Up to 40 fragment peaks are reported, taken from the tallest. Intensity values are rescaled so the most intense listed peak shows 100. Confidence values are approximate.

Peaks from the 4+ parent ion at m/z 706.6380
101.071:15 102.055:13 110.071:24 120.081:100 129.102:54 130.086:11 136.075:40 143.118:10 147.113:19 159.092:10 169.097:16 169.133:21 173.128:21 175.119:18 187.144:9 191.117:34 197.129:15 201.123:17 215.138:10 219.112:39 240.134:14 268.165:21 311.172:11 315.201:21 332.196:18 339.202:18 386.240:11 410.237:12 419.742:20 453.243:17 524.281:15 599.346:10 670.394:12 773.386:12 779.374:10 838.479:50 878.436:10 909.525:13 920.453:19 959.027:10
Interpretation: AFLADPSAFVAAAPVAAATTAAPAAAAAAPAK
Posterior probability: 0.90
PTMs: none
Elemental formula: C129H203N33O38
Precursor error: +9.3 ppm
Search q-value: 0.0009
From protein: Large ribosomal subunit protein uL10 (RPLP0, Q29214)
Location: 267-298
Species: Sus scrofa
Precursor neutral mass: 2822.523 Da
Peak annotations:
101.071 15 unassigned
102.055 13 unassigned
110.071 24 unassigned
120.081 100 immonium F
129.102 54 y1-H2O
130.086 11 y1-NH3
136.075 40 unassigned
143.118 10 unassigned
147.113 19 y1
159.092 10 unassigned
169.097 16 int(AP)
169.133 21 int(PV-CO)
173.128 21 unassigned
175.119 18 unassigned
187.144 9 unassigned
191.117 34 a2
197.129 15 int(PV)
201.123 17 y2-NH3
215.138 10 unassigned
219.112 39 b2
240.134 14 int(AAP)
268.165 21 int(APV)
311.172 11 int(AAAP)
315.201 21 y3
332.196 18 b3
339.202 18 int(AAPV)
386.240 11 y4
410.237 12 int(PVAAA)
419.742 20 y10^2+
453.243 17 int(PAAAAA)
524.281 15 unassigned
599.346 10 y7
670.394 12 y8
773.386 12 b8
779.374 10 unassigned
838.479 50 y10
878.436 10 unassigned
909.525 13 y11
920.453 19 b9
959.027 10 unassigned

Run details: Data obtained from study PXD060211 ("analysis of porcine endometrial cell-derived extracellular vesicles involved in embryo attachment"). Sample organism: Sus scrofa domesticus. Experimental condition: strain: primary endometrial cells; material: extracellular vesicles from cell culture medium; medium: DMEM without fetal bovine serum. Enzyme: trypsin. Tandem mass spectra were obtained on Q Exactive.